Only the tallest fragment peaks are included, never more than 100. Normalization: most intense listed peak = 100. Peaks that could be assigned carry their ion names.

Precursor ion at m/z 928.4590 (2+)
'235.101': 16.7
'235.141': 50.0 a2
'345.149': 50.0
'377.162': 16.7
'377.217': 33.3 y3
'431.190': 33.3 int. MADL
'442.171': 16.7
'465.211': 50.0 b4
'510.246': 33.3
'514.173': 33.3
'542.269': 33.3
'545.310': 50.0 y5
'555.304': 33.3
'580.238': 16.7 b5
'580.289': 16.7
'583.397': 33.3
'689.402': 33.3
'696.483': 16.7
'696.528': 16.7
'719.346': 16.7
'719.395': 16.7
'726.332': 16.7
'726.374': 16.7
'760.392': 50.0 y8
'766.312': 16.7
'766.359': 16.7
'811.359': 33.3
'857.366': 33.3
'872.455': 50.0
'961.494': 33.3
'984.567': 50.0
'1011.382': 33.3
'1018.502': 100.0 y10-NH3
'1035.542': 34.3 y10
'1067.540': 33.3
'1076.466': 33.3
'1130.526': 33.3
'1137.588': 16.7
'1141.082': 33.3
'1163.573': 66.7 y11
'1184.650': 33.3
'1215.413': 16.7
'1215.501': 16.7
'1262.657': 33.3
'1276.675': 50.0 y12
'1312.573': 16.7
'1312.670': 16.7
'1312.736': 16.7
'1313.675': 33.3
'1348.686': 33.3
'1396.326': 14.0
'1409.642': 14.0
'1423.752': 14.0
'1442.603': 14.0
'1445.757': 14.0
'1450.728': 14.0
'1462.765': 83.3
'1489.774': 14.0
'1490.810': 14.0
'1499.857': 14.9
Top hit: YVMADLQQFGGTPAVMK 0.99
Modifications: none
Molecular formula: C83H130N20O24S2
Calculated monoisotopic mass: 1854.9008 Da
Precursor mass error: +1.4 ppm
Bonds covered: 7 of 16

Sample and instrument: Cells lysed, protein cleaned on 1D SDS-PAGE gel, trypsin digestion; nanoLC C18, 45 min gradient, TripleTOF 6600plus in SWATH mode, spectral library from gel slices. Sample details: organism: Schwanniomyces etchellsii; strain: CECT 11406; material: yeast cells. Digestion protease: trypsin. Instrument: TripleTOF 6600+.